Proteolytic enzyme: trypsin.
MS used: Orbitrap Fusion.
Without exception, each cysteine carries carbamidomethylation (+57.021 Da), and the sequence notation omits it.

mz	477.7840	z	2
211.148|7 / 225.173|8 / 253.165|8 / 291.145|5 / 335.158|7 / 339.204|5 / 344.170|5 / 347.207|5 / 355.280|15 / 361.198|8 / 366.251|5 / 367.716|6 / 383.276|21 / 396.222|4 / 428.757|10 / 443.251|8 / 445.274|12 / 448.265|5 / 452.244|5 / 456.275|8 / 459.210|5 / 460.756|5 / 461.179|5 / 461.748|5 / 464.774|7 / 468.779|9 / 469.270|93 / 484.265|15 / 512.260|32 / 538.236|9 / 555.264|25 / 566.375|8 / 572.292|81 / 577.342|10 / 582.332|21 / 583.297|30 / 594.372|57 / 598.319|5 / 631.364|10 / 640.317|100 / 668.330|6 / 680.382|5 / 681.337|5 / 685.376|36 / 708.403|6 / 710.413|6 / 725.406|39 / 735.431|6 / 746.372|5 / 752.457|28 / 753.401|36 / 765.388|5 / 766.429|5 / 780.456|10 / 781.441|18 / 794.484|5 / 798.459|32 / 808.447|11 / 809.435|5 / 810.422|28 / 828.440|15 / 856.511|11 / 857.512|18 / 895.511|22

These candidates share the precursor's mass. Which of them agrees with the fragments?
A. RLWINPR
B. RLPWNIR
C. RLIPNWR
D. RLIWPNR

C (RLIPNWR).

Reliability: firm
Annotation:
  253.165 b2-NH3
  344.170 y2-NH3
  355.280 a3
  361.198 y2
  366.251 b3-NH3
  383.276 b3
  468.779 precursor-H2O++
  469.270 precursor-NH3++
  555.264 y4-NH3
  566.375 a5
  572.292 y4
  577.342 b5-NH3
  594.372 b5
  685.376 y5
  752.457 a6
  780.456 b6
  781.441 y6-NH3
  798.459 y6